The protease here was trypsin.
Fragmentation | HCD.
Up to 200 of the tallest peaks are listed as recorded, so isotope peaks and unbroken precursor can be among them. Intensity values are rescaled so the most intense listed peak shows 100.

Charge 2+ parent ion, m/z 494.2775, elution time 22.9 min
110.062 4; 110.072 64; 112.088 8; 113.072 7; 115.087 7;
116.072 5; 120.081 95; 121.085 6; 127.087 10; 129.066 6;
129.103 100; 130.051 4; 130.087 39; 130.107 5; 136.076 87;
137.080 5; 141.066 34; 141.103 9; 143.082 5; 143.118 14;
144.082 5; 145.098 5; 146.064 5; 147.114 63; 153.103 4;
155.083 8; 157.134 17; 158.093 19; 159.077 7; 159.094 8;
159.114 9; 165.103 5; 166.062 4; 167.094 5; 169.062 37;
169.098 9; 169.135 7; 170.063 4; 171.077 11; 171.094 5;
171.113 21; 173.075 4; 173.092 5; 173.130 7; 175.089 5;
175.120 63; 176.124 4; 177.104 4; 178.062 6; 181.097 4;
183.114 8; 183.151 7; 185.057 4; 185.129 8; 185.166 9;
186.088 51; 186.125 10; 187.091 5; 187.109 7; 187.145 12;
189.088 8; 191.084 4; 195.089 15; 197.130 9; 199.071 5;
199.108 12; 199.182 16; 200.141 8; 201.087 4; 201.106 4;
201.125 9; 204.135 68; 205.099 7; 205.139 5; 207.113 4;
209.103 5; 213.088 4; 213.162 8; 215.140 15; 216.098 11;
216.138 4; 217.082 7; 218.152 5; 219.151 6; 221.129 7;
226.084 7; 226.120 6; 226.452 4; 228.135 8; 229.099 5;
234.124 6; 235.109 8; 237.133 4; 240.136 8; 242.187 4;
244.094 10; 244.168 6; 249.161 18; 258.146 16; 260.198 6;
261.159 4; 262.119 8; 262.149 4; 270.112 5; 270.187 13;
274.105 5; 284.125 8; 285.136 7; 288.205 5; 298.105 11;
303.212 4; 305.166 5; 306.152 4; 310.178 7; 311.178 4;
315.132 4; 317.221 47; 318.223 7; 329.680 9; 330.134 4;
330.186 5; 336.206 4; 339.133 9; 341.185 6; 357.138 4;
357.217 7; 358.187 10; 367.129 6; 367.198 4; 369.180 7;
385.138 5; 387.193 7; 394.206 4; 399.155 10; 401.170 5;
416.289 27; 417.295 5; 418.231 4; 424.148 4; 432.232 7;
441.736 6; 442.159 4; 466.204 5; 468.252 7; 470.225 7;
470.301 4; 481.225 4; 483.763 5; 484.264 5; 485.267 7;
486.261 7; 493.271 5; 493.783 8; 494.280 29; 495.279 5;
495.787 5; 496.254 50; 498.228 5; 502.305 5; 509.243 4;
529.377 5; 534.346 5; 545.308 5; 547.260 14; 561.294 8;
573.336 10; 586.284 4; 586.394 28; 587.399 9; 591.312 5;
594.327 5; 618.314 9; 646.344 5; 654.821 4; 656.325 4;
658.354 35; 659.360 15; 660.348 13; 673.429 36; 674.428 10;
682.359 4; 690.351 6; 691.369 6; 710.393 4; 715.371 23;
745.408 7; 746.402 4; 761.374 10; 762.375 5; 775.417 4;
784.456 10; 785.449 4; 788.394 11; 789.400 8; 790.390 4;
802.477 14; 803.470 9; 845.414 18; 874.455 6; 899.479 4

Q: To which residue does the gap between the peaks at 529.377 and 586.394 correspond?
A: The gap equals 57.017 and corresponds to glycine (G), which has a residue mass of 57.021.

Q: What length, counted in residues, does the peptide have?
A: 10 residues in total.

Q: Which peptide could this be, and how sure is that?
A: ANESGIVLGK, secure

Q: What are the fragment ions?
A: 129.103 y1-H2O | 204.135 y2 | 147.114 y1 | 186.088 b2 | 317.221 y3 | 130.087 y1-NH3 | 169.062 b2-NH3 | 673.429 y7 | 494.280 prec++ | 586.394 y6 | 416.289 y4 | 158.093 a2 | 258.146 int SGI | 802.477 y8 | 298.105 b3-NH3 | 784.456 y8-H2O | 186.125 y2-H2O | 674.428 y7 M+1 | 587.399 y6 M+1 | 240.136 int SGI-H2O | 318.223 y3 M+1 | 187.109 y2-NH3 | 357.217 int SGIV | 417.295 y4 M+1 | 205.139 y2 M+1 | 385.138 b4-NH3 | 130.107 y1-H2O M+1 | 529.377 y5 | 274.105 int ESG | 187.091 b2 M+1 | 785.449 y8-NH3 | 170.063 b2-NH3 M+1 | 899.479 y9-NH3 | 315.132 b3 | 442.159 b5-NH3

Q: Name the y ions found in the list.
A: y1, y2, y3, y4, y5, y6, y7 and y8.

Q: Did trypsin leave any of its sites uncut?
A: No missed sites.